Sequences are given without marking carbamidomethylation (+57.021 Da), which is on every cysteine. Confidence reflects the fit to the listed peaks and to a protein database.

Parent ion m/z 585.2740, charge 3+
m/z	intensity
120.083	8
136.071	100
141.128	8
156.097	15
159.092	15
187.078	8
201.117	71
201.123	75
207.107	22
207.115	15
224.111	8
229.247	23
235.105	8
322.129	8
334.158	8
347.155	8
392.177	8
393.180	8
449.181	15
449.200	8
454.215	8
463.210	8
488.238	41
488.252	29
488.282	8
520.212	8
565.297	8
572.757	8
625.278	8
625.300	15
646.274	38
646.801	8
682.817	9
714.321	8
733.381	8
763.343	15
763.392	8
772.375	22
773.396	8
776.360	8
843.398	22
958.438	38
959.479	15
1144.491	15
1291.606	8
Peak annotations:
* 488.252 = y4
* 625.300 = y5 +H
* 772.375 = y6 +F
* 843.398 = y7 +A
* 958.438 = y8 +D
* 1144.491 = y9 +W
* 572.757 = y9++
* 1291.606 = y10 +F
* 646.274 = y10++
* 763.343 = y12++ +YA
* 392.177 = b3 +DIY
* 463.210 = b4 +A
* 201.123 = a2
* 207.107 = int. YA-CO
* 235.105 = int. YA
* 334.158 = int. FW
* 449.181 = int. FWD
* 520.212 = int. AFWD
* 120.083 = Imm-F
* 159.092 = Imm-W
Possible identities:
- DIYAFWDAFHPSER (near certain)
Modified residues: none
Formula: C83H108N20O23
Monoisotopic mass: 1752.7896 Da
Matched intensity: 48%
Measured neutral mass: 1752.800 Da
Order taken from the database: D1-I2, P11-R14

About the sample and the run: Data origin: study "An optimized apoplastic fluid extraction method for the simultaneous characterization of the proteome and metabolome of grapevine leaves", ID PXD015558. Species sampled: Vitis vinifera. Sample conditions: material: leaf apoplastic fluid; extract: apoplastic proteins, methanol/ammonium acetate precipitated, in-gel trypsin digest. Proteolysis was carried out with trypsin. These spectra were measured on TripleTOF 6600.